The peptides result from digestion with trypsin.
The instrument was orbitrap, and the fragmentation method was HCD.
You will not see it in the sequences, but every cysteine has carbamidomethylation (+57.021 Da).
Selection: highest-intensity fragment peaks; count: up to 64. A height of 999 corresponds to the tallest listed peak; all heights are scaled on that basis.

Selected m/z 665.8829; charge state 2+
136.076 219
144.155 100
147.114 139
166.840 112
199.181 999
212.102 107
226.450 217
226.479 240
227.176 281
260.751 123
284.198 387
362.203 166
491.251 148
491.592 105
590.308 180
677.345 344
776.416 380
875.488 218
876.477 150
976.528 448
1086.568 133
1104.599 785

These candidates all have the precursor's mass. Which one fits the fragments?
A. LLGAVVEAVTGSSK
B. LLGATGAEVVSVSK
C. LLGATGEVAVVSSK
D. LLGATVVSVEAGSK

Answer: D, LLGATVVSVEAGSK.

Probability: 99%
Ions assigned: 147.114 [y1], 199.181 [a2], 227.176 [b2], 284.198 [b3], 362.203 [y4], 491.251 [y5], 590.308 [y6], 677.345 [y7], 776.416 [y8], 875.488 [y9], 976.528 [y10], 1086.568 [y12-H2O], 1104.599 [y12]